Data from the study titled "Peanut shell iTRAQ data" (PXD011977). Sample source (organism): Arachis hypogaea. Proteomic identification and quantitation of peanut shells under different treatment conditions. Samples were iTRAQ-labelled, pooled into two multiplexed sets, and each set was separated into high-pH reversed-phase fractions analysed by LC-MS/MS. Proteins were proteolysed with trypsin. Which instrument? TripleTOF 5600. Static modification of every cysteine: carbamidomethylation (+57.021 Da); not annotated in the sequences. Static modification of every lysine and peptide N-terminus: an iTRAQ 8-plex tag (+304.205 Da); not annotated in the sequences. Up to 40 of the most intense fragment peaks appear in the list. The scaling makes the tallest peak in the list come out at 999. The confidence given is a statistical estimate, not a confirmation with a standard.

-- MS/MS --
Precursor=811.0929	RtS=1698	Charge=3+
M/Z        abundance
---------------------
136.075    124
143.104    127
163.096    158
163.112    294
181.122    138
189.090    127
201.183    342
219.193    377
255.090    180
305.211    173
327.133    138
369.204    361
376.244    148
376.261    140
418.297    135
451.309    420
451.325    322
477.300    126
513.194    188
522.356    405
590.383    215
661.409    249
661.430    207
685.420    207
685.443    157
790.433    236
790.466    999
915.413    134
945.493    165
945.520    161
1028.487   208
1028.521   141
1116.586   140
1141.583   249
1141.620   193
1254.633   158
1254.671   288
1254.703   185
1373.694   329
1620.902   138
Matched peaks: 136.075 is Imm-Y, 305.211 is tag ion, 327.133 is PND internal, 376.244 is b1, 451.325 is y1, 477.300 is b2, 513.194 is PNDGE internal, 522.356 is y2, 590.383 is b3, 661.409 is b4, 685.420 is y3, 790.466 is b5, 945.493 is y5, 1028.521 is y16^2, 1116.586 is b8, 1373.694 is b11
Best match: ATLAEPNDGEALMEYAK
Probability: 99%
Lower-ranked matches: none
Mods: only the fixed ones
Matched intensity: 44%
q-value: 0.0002
Measured neutral mass: 2430.257 Da
Residues whose order the peaks leave open: P6-D8, G9-A11, M13-E14